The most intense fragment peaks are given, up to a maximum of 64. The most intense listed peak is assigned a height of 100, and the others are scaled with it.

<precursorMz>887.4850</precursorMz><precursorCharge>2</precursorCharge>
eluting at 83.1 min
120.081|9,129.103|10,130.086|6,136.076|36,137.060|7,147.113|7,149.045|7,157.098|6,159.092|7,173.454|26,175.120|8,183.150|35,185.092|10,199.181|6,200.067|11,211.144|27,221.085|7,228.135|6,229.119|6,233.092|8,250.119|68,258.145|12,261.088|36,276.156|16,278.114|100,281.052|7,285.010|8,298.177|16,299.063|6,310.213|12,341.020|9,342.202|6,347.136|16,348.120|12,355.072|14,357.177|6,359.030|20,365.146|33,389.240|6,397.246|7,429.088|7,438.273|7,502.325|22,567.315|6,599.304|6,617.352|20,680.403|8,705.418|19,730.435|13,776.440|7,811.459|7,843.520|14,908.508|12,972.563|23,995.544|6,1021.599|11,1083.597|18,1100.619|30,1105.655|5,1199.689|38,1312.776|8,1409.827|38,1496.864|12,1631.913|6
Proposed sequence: NYSPIVQELLDLIEK
Certainty: confident, 99%
Modified residues: none | Calculated mass: 1772.9560 Da | Explained intensity: 77% | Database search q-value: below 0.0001 | Order taken from the database: N1-Y2
Fragment annotation: y(1)-H2O (129.103), y(1)-NH3 (130.086), imm. Y (136.076), y(1) (147.113), int SP-CO (157.098), int PI-CO (183.150), int SP (185.092), int PI (211.144), int VQ (228.135), int LD (229.119), a(2) (250.119), y(2)-H2O (258.145), b(2)-NH3 (261.088), y(2) (276.156), b(2) (278.114), int SPI (298.177), int PIV (310.213), int LLD (342.202), b(3)-H2O (347.136), b(3)-NH3 (348.120), int VQE (357.177), b(3) (365.146), y(3) (389.240), int SPIV (397.246), int PIVQ (438.273), y(4) (502.325), int PIVQE (567.315), y(5) (617.352), int PIVQEL (680.403), y(12)²⁺ (705.418), y(6) (730.435), y(7) (843.520), y(8) (972.563), y(9)-NH3 (1083.597), y(9) (1100.619), y(10) (1199.689), y(11) (1312.776), y(12) (1409.827), y(13) (1496.864)

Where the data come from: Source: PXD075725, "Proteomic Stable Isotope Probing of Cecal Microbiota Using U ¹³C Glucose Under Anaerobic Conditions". Experimental condition: organism: mouse cecal microbiota; treatment: 100% U-13C glucose labelling; medium: deoxygenated M9 medium with 0.3 g/L sodium thioglycolate; setting: anaerobic incubation. Enzymatic digestion was performed using trypsin. Setup: Orbitrap Fusion Lumos, HCD.